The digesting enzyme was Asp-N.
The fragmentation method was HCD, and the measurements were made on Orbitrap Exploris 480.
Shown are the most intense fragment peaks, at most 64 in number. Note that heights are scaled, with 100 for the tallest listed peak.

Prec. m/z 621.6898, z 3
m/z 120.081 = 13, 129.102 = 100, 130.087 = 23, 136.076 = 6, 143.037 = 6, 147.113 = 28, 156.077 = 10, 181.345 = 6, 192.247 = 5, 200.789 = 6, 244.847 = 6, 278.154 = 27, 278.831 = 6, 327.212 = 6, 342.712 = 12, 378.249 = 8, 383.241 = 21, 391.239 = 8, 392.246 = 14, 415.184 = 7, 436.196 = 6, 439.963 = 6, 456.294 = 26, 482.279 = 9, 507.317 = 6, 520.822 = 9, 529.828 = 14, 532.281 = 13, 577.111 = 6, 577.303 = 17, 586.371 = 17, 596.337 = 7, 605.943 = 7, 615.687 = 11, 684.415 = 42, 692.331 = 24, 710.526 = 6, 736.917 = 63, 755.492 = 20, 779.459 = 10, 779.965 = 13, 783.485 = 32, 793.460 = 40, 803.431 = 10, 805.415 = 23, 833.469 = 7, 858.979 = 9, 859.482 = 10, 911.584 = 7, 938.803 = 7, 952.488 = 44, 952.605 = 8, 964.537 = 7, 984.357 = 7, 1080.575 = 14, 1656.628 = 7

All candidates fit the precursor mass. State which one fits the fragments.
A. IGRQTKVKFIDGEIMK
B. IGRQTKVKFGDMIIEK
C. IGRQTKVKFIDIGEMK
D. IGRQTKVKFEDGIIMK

IGRQTKVKFIDGEIMK, labeled A. A count of matched b and y ions gives 20 for A, 13 for B, 18 for C and 17 for D.

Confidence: 0.99
Labelled peaks: 120.081 immonium F | 129.102 y1-H2O | 130.087 y1-NH3 | 147.113 y1 | 278.154 y2 | 327.212 b3 | 342.712 b6++ | 383.241 b7-H2O++ | 391.239 y3 | 392.246 b7++ | 415.184 internal-IDGE | 456.294 b8++ | 520.822 b9-H2O++ | 529.828 b9++ | 532.281 y9-NH3++ | 577.303 y5 | 586.371 b10++ | 615.687 parent-H2O+++ | 684.415 b6 | 692.331 y6 | 736.917 b13++ | 755.492 a7 | 783.485 b7 | 793.460 b14++ | 805.415 y7 | 858.979 b15++ | 859.482 b15++ isotope | 911.584 b8 | 952.488 y8 | 1080.575 y9